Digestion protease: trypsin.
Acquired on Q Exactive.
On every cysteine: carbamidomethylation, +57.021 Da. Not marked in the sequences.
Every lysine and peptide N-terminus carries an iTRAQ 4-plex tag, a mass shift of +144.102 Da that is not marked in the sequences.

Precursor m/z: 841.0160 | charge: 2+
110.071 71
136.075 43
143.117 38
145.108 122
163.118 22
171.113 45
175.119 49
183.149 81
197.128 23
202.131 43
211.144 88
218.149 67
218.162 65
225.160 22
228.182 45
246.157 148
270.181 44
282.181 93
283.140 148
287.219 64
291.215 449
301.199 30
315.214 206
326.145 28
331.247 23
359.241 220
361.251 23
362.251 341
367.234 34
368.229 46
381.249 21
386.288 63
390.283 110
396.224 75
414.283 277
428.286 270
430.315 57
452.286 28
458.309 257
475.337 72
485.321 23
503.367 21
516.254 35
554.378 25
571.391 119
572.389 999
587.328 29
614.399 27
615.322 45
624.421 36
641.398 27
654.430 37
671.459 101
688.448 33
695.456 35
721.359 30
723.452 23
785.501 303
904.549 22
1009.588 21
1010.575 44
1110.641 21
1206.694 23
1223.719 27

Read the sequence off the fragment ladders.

The neutral mass calculated from the precursor m/z 841.0160 and charge 2+ is 1680.017 Da.

From a start of water plus a proton (19.018), the y ions read from the C-terminal end:
y1 291.215: +272.197 = K(+144.10)
y2 390.283: +99.068 = V
y3 503.367: +113.084 = L/I
y5 688.448: +185.081 = a mass that would fit A + N, or G + Q
y6 785.501: +97.053 = P
y8 1009.588: +224.087 = a mass that would fit H + S
y9 1110.641: +101.053 = T
y10 1223.719: +113.078 = L/I
Taking the last y ion from MH+ leaves 457.31 = a gap that this step does not resolve

b ions, from the N-terminus, starting at a proton (1.007):
b1 246.157: +245.150 = T with the terminal +144.10
b2 359.241: +113.084 = L/I
b3 458.309: +99.068 = V
b4 571.391: +113.082 = L/I

These steps get as far as TLVLT[gap 224.087]P[gap 185.081]LVK, leaving the gaps open. Each L may be isoleucine.

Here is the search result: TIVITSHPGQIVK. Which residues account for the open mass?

SH accounts for the 224.087 gap (calc. 224.091).
GQ accounts for the 185.081 gap (calc. 185.080).
Total: 1680.018 Da calculated, 1680.017 Da from the precursor.

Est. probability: 0.99
Ions assigned: 110.071 -> immonium H, 145.108 -> cleaved tag, 218.162 -> a1, 246.157 -> b1, 283.140 -> int(PGQ), 291.215 -> y1, 326.145 -> int(TSH), 331.247 -> a2, 359.241 -> b2, 390.283 -> y2, 396.224 -> int(PGQI), 430.315 -> a3, 458.309 -> b3, 503.367 -> y3, 571.391 -> b4, 614.399 -> y4-NH3, 654.430 -> b5-H2O, 688.448 -> y5, 785.501 -> y6, 1009.588 -> y8, 1110.641 -> y9, 1206.694 -> y10-NH3, 1223.719 -> y10